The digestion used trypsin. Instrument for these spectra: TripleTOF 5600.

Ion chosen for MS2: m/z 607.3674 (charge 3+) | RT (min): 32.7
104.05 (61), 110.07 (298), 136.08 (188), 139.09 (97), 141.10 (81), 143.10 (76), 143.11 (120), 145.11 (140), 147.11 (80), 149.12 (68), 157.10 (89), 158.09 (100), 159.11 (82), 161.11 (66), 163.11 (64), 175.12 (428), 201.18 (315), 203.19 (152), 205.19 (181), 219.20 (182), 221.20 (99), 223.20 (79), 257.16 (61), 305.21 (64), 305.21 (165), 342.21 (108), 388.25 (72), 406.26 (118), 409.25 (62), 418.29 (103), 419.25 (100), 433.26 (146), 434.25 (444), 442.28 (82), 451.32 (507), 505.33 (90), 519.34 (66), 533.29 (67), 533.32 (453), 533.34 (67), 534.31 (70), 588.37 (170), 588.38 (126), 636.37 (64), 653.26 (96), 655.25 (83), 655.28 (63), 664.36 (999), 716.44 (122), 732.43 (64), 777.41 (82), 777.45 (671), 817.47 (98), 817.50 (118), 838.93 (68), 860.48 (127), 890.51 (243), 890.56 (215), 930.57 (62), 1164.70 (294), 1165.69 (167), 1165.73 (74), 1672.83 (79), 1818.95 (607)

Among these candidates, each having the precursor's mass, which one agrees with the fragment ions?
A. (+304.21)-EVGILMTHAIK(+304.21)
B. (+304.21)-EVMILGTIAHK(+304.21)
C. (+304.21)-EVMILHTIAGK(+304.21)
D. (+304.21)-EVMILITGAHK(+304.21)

D fits best.

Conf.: very high
Annotation:
ion	m/z
imm M	104.05
imm H	110.07
intact tag	305.21
a1	406.26
y5^2	409.25
b1	434.25
y1	451.32
a2	505.33
b2	533.32
y2	588.38
a3	636.37
b3	664.36
y4	716.44
b4	777.45
y5	817.50
b5	890.51
y6	930.57